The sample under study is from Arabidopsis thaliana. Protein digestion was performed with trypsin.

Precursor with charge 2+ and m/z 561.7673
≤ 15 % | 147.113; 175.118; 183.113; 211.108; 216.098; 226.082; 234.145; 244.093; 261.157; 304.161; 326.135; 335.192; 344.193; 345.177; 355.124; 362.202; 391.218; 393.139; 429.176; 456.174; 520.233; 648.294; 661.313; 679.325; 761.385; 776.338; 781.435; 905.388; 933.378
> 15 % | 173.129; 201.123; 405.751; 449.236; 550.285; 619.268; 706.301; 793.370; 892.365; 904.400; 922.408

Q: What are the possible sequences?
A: SIENETSQSK (confidence 99%)

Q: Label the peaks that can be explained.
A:
y1 +K: 147.11
y2 +S: 234.15
y3 +Q: 362.20
y4 +S: 449.24
y5 +T: 550.29
y6 +E: 679.33
y7 +N: 793.37
y8 +E: 922.41
b2 +SI: 201.12
y3-H2O: 344.19
y3-NH3: 345.18
y6-H2O: 661.31
y7-NH3: 776.34
y8-H2O: 904.40
y8-NH3: 905.39
b2-H2O: 183.11
a2: 173.13
internal-SQ: 216.10
internal-EN-H2O: 226.08
internal-EN: 244.09

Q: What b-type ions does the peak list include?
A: b2.

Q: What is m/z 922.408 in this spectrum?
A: At m/z 922.408: y8, corresponding to the last 8 residues (ENETSQSK), charge 1+.

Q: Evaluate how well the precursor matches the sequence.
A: Since the calculated m/z is 561.7673, the error works out to 0.0 ppm.

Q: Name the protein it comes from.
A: (thale cress) hypothetical protein (AT9943_LOCUS13796, A0A7G2ERR2), residues 332 to 341 (not unique: other genes encoding it, 3).